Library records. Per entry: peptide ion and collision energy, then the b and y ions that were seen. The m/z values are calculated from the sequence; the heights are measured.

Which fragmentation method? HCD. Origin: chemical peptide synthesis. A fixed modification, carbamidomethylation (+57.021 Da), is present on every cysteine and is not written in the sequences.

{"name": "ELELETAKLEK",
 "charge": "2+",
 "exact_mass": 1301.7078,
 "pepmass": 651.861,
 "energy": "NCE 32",
 "moz": [147.113,243.134,276.155,372.177,389.239,409.735,466.277,485.261,517.334,530.798,587.340,588.372,614.303,689.419,818.462,914.483,931.546,1027.567,1060.589,1156.610],
 "h": [37,90,15,48,25,4,20,7,21,25,19,24,4,83,100,13,89,7,76,8],
 "annotation": ["y1","b2","y2","b3","y3","y7^2+","y8^2+","b4","y4","y9^2+","y10^2+","y5","b5","y6","y7","b8","y8","b9","y9","b10"]}

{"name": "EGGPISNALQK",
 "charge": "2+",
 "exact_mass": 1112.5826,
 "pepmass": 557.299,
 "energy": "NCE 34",
 "moz": [147.113,187.071,275.171,388.255,435.756,459.293,464.267,573.336,660.367,773.452,870.504,927.526,984.547],
 "h": [13,2,11,9,25,7,3,15,100,19,8,5,2],
 "annotation": ["y1","b2","y2","y3","y8^2+","y4","y9^2+","y5","y6","y7","y8","y9","y10"]}

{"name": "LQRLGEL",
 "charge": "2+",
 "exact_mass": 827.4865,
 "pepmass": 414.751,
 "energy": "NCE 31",
 "moz": [132.102,242.150,261.145,284.682,349.203,398.251,511.335,568.357,587.351,697.399,715.410],
 "h": [40,7,2,2,4,26,5,23,58,73,100],
 "annotation": ["y1","b2","y2","b5^2+","b6^2+","b3","b4","b5","y5","b6","y6"]}

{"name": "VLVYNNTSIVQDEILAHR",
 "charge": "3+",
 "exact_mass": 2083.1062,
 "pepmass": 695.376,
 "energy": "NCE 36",
 "moz": [175.119,213.160,312.178,312.228,383.215,496.299,609.383,738.426,805.418,853.453,981.511,1080.580,1193.664,1280.696,1381.743,1495.786,1609.829],
 "h": [37,100,19,11,31,29,19,34,4,36,52,66,20,29,11,5,4],
 "annotation": ["y1","b2","y2","b3","y3","y4","y5","y6","y14^2+","y7","y8","y9","y10","y11","y12","y13","y14"]}

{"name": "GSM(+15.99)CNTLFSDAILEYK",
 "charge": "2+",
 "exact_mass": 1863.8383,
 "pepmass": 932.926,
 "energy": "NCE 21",
 "moz": [147.113,292.096,310.176,439.219,452.127,552.303,566.170,665.387,667.217,707.367,736.424,780.302,787.382,851.451,860.900,904.416,927.370,938.483,1014.402,1085.551,1129.429,1198.635,1299.683,1313.550,1413.726,1426.634,1555.677,1573.757,1718.740],
 "h": [17,13,61,45,13,62,12,15,22,2,14,28,3,22,24,3,23,84,5,100,4,42,25,15,15,11,10,19,4],
 "annotation": ["y1","b3","y2","y3","b4","y4","b5","y5","b6","y12^2+","y6","b7","y13^2+","y7","y14^2+","y15^2+","b8","y8","b9","y9","b10","y10","y11","b12","y12","b13","b14","y13","b15"]}

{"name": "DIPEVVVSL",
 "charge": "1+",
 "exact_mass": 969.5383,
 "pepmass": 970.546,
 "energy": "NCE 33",
 "moz": [219.134,229.118,318.202,326.171,455.214,554.282,653.350,742.435],
 "h": [3,4,1,100,13,21,9,2],
 "annotation": ["y2","b2","y3","b3","b4","b5","b6","y7"]}

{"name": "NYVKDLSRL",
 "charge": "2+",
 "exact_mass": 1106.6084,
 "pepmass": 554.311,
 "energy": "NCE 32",
 "moz": [132.102,278.114,288.203,366.224,375.235,377.182,415.758,488.319,488.764,497.290,603.346,620.304,731.441,830.509,993.573],
 "h": [1,55,2,16,10,25,17,29,5,20,62,4,100,66,2],
 "annotation": ["y1","b2","y2","y6^2+","y3","b3","y7^2+","y4","b8^2+","y8^2+","y5","b5","y6","y7","y8"]}

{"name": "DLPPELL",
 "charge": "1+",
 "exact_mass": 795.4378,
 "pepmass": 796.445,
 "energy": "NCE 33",
 "moz": [132.102,229.118,245.186,326.171,471.281,552.266,568.334,665.350],
 "h": [2,4,2,2,12,4,100,3],
 "annotation": ["y1","b2","y2","b3","y4","b5","y5","b6"]}

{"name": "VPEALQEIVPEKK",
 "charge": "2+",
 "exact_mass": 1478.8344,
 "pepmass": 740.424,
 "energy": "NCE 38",
 "moz": [147.113,197.128,275.208,326.171,397.208,404.250,501.303,510.292,600.372,638.351,690.890,713.456,767.393,842.498,880.477,970.557,1083.641,1154.678,1283.721,1380.773],
 "h": [8,13,33,14,15,5,100,7,17,5,10,9,9,12,9,11,9,10,7,1],
 "annotation": ["y1","b2","y2","b3","b4","y3","y4","b5","y5","b6","y12^2+","y6","b7","y7","b8","y8","y9","y10","y11","y12"]}

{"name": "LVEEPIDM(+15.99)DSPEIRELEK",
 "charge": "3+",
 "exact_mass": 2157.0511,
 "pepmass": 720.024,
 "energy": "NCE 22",
 "moz": [213.160,342.202,471.245,550.801,681.832,739.346,795.888,796.409,844.414,908.935,941.959,973.457,1022.991],
 "h": [43,11,14,4,2,4,2,2,72,22,3,100,6],
 "annotation": ["b2","b3","b4","y9^2+","y11^2+","y12^2+","y13^2+","b7","y14^2+","y15^2+","b16^2+","y16^2+","y17^2+"]}

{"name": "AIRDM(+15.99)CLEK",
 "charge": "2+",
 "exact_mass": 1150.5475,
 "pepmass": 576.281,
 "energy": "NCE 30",
 "moz": [147.113,185.128,276.155,341.230,382.165,389.239,456.257,549.270,603.292,696.305,763.323,811.332,876.407,1005.449],
 "h": [100,11,38,11,35,14,38,6,15,18,45,5,50,92],
 "annotation": ["y1","b2","y2","b3","b6^2+","y3","b4","y4","b5","y5","b6","y6","b7","b8"]}

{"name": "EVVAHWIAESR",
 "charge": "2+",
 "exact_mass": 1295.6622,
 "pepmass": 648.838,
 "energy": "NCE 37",
 "moz": [175.119,229.118,262.151,328.187,391.194,399.224,449.730,462.231,485.249,518.267,534.783,536.283,575.315,722.362,761.394,898.453,969.490,1068.558],
 "h": [14,48,50,12,6,4,25,23,6,8,3,9,51,4,100,45,40,18],
 "annotation": ["y1","b2","y2","b3","y3","b4","y7^2+","y4","y8^2+","b9^2+","y9^2+","b5","y5","b6","y6","y7","y8","y9"]}